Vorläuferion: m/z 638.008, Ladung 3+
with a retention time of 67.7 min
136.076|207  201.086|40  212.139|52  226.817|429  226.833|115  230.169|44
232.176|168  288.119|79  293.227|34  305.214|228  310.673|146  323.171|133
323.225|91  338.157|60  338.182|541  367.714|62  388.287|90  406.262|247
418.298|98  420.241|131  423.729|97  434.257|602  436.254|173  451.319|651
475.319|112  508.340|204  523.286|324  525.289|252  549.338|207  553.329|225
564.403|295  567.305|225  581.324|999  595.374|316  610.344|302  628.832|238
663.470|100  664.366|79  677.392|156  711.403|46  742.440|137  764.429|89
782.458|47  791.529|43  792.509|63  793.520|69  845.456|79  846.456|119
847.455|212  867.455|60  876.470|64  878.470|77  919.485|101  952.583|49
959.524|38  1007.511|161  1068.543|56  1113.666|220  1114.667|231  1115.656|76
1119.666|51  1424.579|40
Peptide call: [+304.2071]-MLQSNEYFSGK[+304.2071]
ID confidence: high
Calculated monoisotopic mass: 1911.0057 Da
Backbone bonds with an ion: 10 of 10
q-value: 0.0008
Measured neutral mass: 1911.002 Da
Labelled peaks: immonium Y 136.076, whole tag 305.214, b1 436.254, y1 451.319, y2 508.340, b2 549.338, y3 595.374, b3 677.392, y4 742.440, b4 764.429, b5 878.470, b6 1007.511

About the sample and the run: Peptides were generated by digestion with trypsin. Tandem mass spectra were obtained on Orbitrap Fusion Lumos.